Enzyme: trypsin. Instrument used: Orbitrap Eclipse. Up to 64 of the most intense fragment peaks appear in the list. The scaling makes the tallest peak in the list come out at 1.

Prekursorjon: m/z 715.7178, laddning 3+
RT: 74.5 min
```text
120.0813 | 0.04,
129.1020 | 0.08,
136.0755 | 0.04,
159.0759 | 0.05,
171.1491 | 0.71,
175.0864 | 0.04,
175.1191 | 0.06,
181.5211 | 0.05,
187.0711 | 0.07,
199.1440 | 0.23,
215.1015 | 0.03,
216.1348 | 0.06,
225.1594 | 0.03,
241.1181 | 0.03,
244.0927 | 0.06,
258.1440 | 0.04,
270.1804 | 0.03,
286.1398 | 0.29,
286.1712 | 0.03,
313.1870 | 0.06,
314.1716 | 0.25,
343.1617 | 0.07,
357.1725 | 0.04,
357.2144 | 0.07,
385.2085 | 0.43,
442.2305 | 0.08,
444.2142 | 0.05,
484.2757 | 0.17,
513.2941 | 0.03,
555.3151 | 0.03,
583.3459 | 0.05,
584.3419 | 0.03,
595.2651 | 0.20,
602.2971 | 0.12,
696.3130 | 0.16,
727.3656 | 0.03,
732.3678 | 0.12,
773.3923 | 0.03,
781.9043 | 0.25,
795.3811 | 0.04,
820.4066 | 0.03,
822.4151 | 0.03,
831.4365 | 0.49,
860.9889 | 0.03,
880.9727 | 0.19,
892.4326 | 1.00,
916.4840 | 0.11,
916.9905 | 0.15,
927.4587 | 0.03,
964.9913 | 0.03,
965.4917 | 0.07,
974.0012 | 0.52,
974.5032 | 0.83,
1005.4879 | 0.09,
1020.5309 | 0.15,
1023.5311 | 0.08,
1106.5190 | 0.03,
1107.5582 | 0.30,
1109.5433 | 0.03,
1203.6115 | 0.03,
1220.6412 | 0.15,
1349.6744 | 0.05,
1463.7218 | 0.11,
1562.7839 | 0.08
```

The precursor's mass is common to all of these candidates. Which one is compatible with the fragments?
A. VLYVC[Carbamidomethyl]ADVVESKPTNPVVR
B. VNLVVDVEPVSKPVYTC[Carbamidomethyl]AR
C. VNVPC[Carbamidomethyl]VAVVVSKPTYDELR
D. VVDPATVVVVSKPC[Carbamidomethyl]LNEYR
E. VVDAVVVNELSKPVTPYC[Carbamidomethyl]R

Answer: E
Tally of matched b and y ions: 3 for A, 2 for B, 4 for C, 6 for D and 23 for E.

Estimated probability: 0.99
What each peak is: 136.0755 (Y immonium), 159.0759 (internal-DA-28), 171.1491 (a2), 175.1191 (y1), 187.0711 (internal-DA), 199.1440 (b2), 215.1015 (internal-VD), 216.1348 (internal-SK), 244.0927 (internal-NE), 270.1804 (internal-AVV), 286.1398 (internal-VDA), 286.1712 (a3), 313.1870 (internal-VVN), 314.1716 (b3), 343.1617 (internal-VNE), 357.2144 (a4), 385.2085 (b4), 442.2305 (internal-VVNE), 484.2757 (b5), 583.3459 (b6), 595.2651 (y4), 696.3130 (y5), 732.3678 (y12^2+), 773.3923 (y13-17^2+), 781.9043 (y13^2+), 795.3811 (y6), 831.4365 (y14^2+), 880.9727 (y15^2+), 892.4326 (y7), 916.4840 (y16^2+), 916.9905 (y16^2+ M+1), 964.9913 (y17-18^2+), 965.4917 (y17-17^2+), 974.0012 (y17^2+), 974.5032 (y17^2+ M+1), 1020.5309 (y8), 1023.5311 (y18^2+), 1107.5582 (y9), 1203.6115 (y10-17), 1220.6412 (y10), 1349.6744 (y11), 1463.7218 (y12), 1562.7839 (y13)